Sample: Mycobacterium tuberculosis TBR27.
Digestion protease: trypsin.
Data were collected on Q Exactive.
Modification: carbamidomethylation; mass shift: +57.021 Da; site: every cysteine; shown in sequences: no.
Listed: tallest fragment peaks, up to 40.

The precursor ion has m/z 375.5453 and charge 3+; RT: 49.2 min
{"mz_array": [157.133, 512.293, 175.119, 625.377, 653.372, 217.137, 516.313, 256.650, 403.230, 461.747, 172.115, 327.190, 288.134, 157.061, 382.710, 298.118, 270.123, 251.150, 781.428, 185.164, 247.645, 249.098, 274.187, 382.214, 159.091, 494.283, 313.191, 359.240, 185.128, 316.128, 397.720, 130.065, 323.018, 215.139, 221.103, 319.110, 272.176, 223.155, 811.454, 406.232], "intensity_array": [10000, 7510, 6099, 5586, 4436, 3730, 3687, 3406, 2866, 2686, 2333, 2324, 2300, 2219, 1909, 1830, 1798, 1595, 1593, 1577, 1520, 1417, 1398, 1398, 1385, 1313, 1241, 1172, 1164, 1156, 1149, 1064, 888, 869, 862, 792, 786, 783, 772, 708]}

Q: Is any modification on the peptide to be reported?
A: No, none to report.

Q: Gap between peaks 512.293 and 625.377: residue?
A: The peaks are 113.084 apart, matching leucine or isoleucine (L/I) with residue mass 113.084.

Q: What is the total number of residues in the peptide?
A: 9 residues long.

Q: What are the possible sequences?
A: AIEWLHTVR, 99%

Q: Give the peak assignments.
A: 175.119 [y1] | 274.187 [y2] | 512.293 [y4] | 256.650 [y4++] | 625.377 [y5] | 313.191 [y5++] | 811.454 [y6] | 406.232 [y6++] | 185.128 [b2] | 494.283 [y4-H2O] | 247.645 [y4-H2O++] | 397.720 [y6-NH3++] | 461.747 [y7-H2O++] | 157.133 [a2] | 223.155 [internal LH-CO] | 251.150 [internal LH] | 288.134 [internal EW-CO] | 298.118 [internal EW-H2O] | 316.128 [internal EW] | 159.091 [Imm-W]